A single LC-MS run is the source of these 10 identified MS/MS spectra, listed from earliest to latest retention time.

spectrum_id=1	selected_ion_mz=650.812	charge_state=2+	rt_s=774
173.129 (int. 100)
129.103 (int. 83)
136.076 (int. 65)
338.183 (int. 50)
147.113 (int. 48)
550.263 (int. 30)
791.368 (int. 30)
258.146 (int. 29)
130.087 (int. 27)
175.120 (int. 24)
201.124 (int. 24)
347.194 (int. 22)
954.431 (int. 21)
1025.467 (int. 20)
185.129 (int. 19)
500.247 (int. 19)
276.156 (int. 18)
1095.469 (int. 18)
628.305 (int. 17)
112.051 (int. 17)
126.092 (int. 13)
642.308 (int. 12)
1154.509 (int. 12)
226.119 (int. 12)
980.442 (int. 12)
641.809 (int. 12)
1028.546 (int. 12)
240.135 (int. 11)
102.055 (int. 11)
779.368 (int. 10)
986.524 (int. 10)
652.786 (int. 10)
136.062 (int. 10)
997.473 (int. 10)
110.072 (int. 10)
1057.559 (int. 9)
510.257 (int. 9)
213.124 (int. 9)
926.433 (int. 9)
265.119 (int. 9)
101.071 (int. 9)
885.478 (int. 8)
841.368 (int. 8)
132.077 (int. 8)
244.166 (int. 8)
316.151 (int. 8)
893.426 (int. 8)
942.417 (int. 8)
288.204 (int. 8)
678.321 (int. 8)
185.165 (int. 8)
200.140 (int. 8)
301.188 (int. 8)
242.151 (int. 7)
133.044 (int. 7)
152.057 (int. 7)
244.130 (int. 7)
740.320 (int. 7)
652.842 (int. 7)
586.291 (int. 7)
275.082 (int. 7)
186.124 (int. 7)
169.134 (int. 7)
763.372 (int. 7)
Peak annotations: 147.113 y1+ +K; 276.156 y2+ +E; 347.194 y3+ +A; 510.257 y4+ +Y; 586.291 y9++; 500.247 b4+; 628.305 b5+ +Q; 791.368 b6+ +Y; 954.431 b7+ +Y; 1025.467 b8+ +A; 1154.509 b9+ +E; 129.103 y1-H2O+; 130.087 y1-NH3+; 258.146 y2-H2O+; 997.473 y8-H2O+; 102.055 a1+; 763.372 a6+; 926.433 a7+; 641.809 p-H2O++; 642.308 p-NH3++; 101.071 imm Q; 136.076 imm Y
Sequences that fit: {"ERVDQYYAEK": 0.99}
Mods: none; Molecular formula: C57H85N15O20; Matched intensity: 46%; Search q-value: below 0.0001; Precursor neutral mass: 1299.609 Da; Order not shown by the fragments: R2-D4

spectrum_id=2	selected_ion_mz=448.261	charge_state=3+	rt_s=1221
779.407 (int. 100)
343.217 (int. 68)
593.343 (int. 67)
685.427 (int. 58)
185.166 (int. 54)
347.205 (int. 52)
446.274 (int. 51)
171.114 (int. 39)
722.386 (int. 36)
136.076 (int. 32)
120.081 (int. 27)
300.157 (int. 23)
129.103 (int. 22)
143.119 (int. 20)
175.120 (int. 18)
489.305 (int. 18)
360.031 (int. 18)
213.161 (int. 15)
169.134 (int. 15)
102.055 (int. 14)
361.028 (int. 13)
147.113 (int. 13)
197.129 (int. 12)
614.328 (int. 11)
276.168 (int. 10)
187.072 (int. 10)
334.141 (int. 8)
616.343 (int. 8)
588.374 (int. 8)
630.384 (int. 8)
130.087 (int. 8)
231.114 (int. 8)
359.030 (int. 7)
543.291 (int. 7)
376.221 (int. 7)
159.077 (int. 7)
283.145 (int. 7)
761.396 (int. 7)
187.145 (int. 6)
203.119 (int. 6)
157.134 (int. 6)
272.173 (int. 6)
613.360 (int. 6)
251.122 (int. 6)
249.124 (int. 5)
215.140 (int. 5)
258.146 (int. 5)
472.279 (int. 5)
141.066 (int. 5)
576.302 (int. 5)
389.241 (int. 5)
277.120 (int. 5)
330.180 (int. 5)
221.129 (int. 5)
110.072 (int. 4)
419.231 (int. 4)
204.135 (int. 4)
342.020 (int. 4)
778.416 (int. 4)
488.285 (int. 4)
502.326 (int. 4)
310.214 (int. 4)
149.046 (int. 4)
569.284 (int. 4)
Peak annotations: 147.113 y1+ +K; 389.241 y3+ +LE; 502.326 y4+ +I; 630.384 y5+ +Q; 543.291 b6+; 614.328 b7+ +A; 129.103 y1-H2O+; 130.087 y1-NH3+; 258.146 y2-H2O+; 613.360 y5-NH3+; 102.055 imm E
Sequences that fit: {"KGAATNAVQILEK": 0.90}
Mods: none; Molecular formula: C58H103N17O19; Matched intensity: 10%; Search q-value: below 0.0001; Precursor neutral mass: 1341.761 Da; Order not shown by the fragments: K1-N6, L11-E12

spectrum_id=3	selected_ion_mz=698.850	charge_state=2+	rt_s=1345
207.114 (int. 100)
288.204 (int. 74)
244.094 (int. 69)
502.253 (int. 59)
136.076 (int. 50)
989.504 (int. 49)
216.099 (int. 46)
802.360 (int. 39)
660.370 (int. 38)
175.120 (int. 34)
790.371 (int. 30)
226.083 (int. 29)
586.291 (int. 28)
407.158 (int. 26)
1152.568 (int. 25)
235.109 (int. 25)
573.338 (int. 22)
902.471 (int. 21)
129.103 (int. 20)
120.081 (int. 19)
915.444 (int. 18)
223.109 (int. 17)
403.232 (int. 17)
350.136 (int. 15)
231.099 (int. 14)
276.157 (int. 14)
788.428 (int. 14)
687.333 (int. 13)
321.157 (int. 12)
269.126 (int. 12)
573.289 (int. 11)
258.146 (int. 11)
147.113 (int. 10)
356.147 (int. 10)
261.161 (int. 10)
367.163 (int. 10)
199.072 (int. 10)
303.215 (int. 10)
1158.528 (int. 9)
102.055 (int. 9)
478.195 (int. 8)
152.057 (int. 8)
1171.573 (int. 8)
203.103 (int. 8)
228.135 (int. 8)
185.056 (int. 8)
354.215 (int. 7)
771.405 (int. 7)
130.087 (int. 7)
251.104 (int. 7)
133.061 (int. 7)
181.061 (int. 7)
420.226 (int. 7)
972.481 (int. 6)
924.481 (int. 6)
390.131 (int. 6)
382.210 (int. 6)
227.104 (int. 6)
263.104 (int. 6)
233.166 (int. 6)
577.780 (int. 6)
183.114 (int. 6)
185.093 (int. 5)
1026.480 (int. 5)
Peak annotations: 175.120 y1+ +R; 303.215 y2+ +K; 924.481 y7+; 231.099 b2+ +TE; 203.103 a2+; 102.055 imm E; 136.076 imm Y
Sequences that fit: {"TELETLEYDKR": 0.90}
Mods: none; Molecular formula: C60H97N15O23; Matched intensity: 11%; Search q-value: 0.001; Precursor neutral mass: 1395.685 Da; Order not shown by the fragments: T1-E2, L3-E4, T5-D9

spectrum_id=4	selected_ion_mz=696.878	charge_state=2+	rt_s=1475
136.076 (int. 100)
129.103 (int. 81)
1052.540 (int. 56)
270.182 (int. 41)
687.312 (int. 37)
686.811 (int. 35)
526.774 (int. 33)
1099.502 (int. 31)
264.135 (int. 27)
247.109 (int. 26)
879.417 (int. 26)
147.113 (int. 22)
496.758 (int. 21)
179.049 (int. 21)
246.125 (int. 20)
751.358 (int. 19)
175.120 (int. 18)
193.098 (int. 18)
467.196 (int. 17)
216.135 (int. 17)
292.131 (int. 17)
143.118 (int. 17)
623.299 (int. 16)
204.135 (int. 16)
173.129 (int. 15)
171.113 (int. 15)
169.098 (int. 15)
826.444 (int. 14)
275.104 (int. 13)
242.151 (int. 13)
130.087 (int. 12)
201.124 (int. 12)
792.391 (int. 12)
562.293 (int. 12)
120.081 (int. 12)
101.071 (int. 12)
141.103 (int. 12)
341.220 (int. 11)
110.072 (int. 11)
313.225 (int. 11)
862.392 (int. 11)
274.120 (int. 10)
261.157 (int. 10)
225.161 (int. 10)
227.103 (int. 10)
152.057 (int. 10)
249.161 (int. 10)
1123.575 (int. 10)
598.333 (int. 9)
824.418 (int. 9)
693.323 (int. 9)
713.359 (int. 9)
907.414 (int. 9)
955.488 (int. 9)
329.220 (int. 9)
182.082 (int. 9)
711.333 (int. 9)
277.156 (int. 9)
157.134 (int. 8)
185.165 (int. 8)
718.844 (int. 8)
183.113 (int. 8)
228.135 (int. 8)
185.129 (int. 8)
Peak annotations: 147.113 y1+ +K; 261.157 y2+ +N; 598.333 y5+ +THV; 713.359 y6+ +D; 826.444 y7+ +I; 955.488 y8+ +E; 1052.540 y9+ +P; 526.774 y9++; 1123.575 y10+ +A; 562.293 y10++; 270.182 b3+ +VGI; 341.220 b4+ +A; 130.087 y1-NH3+; 129.103 a2+; 313.225 a4+; 242.151 internal-GIA; 693.323 internal-PEIDTH; 110.072 imm H
Sequences that fit: {"VGIAPEIDTHVNK": 0.99}
Mods: none; Molecular formula: C61H101N17O20; Matched intensity: 33%; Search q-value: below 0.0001; Precursor neutral mass: 1391.741 Da; Order not shown by the fragments: V1-I3, T9-V11

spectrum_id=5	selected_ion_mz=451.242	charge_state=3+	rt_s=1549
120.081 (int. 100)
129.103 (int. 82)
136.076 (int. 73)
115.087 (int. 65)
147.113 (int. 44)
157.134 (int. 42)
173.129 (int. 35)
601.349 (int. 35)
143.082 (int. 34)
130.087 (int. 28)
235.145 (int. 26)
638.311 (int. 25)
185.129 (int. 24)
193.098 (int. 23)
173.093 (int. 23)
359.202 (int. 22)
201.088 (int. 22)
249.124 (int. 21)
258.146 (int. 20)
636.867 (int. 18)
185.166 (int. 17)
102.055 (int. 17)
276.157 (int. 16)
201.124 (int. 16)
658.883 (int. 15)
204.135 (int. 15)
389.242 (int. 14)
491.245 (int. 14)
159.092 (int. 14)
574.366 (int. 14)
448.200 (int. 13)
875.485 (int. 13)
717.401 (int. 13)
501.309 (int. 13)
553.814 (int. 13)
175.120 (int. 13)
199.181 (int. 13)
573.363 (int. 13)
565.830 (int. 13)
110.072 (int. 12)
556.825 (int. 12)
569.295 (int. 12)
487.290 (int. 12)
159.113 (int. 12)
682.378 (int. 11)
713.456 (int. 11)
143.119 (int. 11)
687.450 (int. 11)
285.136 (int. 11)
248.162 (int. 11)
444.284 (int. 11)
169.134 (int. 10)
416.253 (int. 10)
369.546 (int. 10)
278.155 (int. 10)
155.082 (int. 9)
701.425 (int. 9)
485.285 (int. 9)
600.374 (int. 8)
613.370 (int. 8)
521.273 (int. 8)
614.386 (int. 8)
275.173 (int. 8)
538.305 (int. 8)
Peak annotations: 147.113 y1+ +K; 204.135 y2+ +G; 159.113 y3++ +L; 875.485 y8+; 538.305 y10++ +TV; 129.103 y1-H2O+; 130.087 y1-NH3+; 249.124 a2+; 102.055 imm E; 120.081 imm F
Sequences that fit: {"FETVTDKDVLGK": 0.90}
Mods: none; Molecular formula: C60H98N14O21; Matched intensity: 26%; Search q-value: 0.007; Precursor neutral mass: 1350.704 Da; Order not shown by the fragments: F1-E2, T3-V4, T5-V9

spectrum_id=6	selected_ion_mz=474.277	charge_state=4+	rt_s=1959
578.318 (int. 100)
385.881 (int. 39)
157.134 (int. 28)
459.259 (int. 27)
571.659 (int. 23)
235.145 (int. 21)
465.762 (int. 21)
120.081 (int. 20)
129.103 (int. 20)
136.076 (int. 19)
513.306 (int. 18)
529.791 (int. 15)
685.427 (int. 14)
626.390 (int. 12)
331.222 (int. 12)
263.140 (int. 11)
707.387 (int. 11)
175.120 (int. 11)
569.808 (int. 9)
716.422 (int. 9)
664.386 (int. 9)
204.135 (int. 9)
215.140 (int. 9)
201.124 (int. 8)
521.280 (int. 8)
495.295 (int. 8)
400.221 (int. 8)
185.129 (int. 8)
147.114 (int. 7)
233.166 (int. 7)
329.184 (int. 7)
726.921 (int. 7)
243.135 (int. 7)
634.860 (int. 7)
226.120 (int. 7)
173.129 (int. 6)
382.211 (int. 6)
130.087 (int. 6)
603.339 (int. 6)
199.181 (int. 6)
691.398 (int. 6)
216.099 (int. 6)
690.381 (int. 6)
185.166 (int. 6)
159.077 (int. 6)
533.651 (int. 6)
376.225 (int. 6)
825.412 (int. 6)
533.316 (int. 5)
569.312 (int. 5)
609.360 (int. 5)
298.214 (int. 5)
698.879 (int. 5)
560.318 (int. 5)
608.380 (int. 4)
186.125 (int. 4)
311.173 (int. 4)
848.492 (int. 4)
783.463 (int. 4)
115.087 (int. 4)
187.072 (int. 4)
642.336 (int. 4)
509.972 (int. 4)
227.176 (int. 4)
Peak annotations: 175.120 y1+ +R; 331.222 y2+ +R; 465.762 y8++; 529.791 y9++ +Q; 578.318 y10++ +P; 385.881 y10+++; 634.860 y11++ +L; 691.398 y12++ +L; 726.921 y13++ +A; 783.463 y14++ +L; 201.124 b2+ +IS; 329.184 b3+ +Q; 513.306 b5+ +LA; 626.390 b6+ +L; 521.280 y9-NH3++; 569.312 y10-H2O++; 569.808 y10-NH3++; 311.173 b3-H2O+; 495.295 b5-H2O+; 608.380 b6-H2O+; 609.360 b6-NH3+; 716.422 b14-NH3++; 173.129 a2+; 157.134 internal-LA-CO; 185.129 internal-LA; 199.181 internal-LL-CO; 216.099 internal-SQ; 226.120 internal-PQ; 227.176 internal-LL; 298.214 internal-LAL; 400.221 internal-SQLA
Sequences that fit: {"ISQLALLPQGAVEKDRR": 0.99}
Mods: none; Molecular formula: C82H144N26O25; Matched intensity: 56%; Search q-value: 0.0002; Precursor neutral mass: 1893.079 Da; Order not shown by the fragments: I1-S2, G10-D15

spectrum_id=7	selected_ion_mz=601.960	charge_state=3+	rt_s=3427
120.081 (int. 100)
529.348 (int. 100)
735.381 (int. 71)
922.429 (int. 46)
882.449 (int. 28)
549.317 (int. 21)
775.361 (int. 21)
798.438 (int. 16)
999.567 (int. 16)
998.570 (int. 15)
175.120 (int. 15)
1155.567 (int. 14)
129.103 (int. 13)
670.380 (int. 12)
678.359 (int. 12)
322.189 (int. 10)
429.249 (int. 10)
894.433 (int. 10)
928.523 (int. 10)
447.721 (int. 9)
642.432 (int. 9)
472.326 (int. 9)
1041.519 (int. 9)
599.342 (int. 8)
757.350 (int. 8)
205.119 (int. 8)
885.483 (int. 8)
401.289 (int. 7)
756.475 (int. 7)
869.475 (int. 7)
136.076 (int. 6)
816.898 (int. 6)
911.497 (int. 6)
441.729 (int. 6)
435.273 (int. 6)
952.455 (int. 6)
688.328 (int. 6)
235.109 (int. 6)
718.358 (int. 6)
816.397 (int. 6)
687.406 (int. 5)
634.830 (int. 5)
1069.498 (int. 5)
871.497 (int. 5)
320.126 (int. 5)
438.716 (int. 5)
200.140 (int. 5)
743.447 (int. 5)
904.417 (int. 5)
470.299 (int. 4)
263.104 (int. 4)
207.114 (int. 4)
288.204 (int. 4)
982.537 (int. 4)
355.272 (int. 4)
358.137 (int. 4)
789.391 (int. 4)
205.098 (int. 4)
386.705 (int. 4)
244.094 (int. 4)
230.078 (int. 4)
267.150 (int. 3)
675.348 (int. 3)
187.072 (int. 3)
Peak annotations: 175.120 y1+ +R; 322.189 y2+ +F; 435.273 y3+ +L; 549.317 y4+ +N; 678.359 y5+ +E; 735.381 y6+ +G; 882.449 y7+ +F; 441.729 y7++; 816.397 y13++; 688.328 b6+; 775.361 b7+ +S; 922.429 b8+ +F; 1069.498 b9+ +F; 718.358 y6-NH3+; 207.114 b4-NH3++; 757.350 b7-H2O+; 904.417 b8-H2O+; 894.433 a8+; 187.072 internal-GE; 205.098 internal-FG; 235.109 internal-SF; 244.094 internal-EN; 120.081 imm F; 816.898 y13++ M+1
Sequences that fit: {"ATTREESFFGENLFR": 0.99}
Mods: none; Molecular formula: C80H118N22O26; Matched intensity: 51%; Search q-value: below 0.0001; Precursor neutral mass: 1802.858 Da; Order not shown by the fragments: A1-T2, T3-E6

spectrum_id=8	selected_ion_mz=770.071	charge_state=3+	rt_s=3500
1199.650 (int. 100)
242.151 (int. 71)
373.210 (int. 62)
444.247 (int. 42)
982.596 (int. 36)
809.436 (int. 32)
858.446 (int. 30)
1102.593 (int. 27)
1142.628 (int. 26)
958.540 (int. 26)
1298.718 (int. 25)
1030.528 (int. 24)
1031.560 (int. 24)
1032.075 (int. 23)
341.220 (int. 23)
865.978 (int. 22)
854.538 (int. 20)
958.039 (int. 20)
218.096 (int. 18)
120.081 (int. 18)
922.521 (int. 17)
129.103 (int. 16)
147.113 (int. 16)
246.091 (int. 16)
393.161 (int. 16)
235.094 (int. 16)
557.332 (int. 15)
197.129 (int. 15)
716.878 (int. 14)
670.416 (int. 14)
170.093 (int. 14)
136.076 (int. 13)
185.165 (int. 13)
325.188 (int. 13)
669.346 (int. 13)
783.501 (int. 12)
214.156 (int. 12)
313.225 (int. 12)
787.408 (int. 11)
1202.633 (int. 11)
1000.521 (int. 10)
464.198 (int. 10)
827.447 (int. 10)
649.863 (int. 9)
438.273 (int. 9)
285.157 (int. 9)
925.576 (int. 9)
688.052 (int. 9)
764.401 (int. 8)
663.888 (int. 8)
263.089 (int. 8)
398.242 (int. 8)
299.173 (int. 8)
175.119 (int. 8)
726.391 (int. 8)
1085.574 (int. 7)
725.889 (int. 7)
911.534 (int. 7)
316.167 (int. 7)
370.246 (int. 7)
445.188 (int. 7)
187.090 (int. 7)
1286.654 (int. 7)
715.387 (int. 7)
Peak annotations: 175.119 y1+ +R; 787.408 y6+; 858.446 y7+ +A; 1085.574 y9+ +NI; 669.346 b12++; 725.889 b13++ +I; 716.878 b13-H2O++; 764.401 p-NH3+++; 726.391 b13++ M+1
Sequences that fit: {"RPDKDAQLVAENIAQQLENR": 0.90}
Mods: none; Molecular formula: C96H162N32O34; Matched intensity: 9%; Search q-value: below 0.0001; Precursor neutral mass: 2307.191 Da; Order not shown by the fragments: R1-E11, Q15-N19

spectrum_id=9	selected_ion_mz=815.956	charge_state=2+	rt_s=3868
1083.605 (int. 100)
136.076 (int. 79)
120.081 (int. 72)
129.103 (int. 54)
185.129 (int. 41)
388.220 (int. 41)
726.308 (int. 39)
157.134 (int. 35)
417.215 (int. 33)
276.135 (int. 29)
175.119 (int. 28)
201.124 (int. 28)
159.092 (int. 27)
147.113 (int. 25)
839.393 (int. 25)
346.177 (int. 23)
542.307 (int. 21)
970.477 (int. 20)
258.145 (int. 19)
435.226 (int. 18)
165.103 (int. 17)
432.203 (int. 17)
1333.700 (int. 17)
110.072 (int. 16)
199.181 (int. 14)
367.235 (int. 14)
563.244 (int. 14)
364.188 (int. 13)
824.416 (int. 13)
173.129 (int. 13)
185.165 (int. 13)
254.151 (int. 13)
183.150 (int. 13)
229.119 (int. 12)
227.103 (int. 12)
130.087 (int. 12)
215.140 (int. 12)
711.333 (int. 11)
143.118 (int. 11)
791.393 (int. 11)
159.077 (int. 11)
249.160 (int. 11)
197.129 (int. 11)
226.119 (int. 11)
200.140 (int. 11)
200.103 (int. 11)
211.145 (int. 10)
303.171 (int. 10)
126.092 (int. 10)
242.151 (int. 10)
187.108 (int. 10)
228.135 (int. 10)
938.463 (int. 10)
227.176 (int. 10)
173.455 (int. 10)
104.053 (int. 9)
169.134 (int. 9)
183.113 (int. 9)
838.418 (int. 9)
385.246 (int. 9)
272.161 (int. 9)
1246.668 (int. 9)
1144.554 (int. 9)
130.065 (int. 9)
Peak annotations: 147.113 y1+ +K; 1083.605 y9+; 542.307 y9++; 1246.668 y10+ +Y; 1333.700 y11+ +S; 185.129 b2+ +IA; 385.246 b4+ +IS; 129.103 y1-H2O+; 130.087 y1-NH3+; 367.235 b4-H2O+; 157.134 a2+; 254.151 internal-AIS-H2O; 272.161 internal-AIS; 346.177 internal-ISY-H2O; 364.188 internal-ISY; 435.226 internal-AISY; 711.333 internal-PEVEQQ; 136.076 imm Y
Sequences that fit: {"IAISYPEVEQQILK": 0.90}
Mods: none; Molecular formula: C75H123N17O23; Matched intensity: 40%; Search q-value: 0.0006; Precursor neutral mass: 1629.897 Da; Order not shown by the fragments: I1-A2, P6-L13

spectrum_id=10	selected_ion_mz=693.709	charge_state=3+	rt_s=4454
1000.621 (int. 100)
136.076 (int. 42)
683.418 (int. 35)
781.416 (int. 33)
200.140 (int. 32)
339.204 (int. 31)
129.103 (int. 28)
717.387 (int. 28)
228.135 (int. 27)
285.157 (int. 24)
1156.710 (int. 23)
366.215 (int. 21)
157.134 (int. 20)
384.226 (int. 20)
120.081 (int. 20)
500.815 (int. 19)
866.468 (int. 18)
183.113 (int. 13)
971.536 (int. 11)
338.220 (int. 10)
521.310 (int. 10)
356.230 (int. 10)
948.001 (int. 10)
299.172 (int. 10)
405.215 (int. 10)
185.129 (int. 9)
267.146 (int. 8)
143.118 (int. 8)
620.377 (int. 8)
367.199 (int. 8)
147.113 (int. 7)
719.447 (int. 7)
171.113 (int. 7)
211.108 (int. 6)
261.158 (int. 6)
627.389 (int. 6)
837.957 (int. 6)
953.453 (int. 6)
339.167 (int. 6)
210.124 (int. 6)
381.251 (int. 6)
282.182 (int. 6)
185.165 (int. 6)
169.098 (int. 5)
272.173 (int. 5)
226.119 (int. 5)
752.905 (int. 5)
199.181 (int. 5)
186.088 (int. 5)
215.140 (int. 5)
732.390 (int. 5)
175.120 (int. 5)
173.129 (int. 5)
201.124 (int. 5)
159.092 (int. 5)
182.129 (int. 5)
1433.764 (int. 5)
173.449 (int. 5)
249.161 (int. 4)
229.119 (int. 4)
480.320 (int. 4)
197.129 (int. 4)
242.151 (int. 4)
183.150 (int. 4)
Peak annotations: 147.113 y1+ +K; 732.390 y7+; 1433.764 y13+; 717.387 y13++; 752.905 y14++ +A; 781.416 y15++ +G; 837.957 y16++ +I; 866.468 y17++ +G; 948.001 y18++ +Y; 185.129 b2+ +AL; 405.215 b4+ +YG; 129.103 y1-H2O+; 200.140 y2-H2O+; 201.124 y2-NH3+; 157.134 a2+; 226.119 internal-GAP; 228.135 internal-GIG; 242.151 internal-IGA; 299.172 internal-GIGA; 339.204 internal-IGAP; 120.081 imm F; 136.076 imm Y
Sequences that fit: {"ALYGIGAPFTDLKTALDNAK": 0.90}
Mods: none; Molecular formula: C95H151N23O29; Matched intensity: 43%; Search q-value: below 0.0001; Precursor neutral mass: 2078.105 Da; Order not shown by the fragments: A1-L2, P8-K13, T14-A19

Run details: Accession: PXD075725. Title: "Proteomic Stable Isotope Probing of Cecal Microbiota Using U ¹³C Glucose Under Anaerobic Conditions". Recorded for this sample: organism: mouse cecal microbiota; treatment: 100% U-13C glucose labelling; medium: deoxygenated M9 medium with 0.3 g/L sodium thioglycolate; setting: anaerobic incubation. Digestion protease: trypsin. Setup: Orbitrap Fusion Lumos, HCD.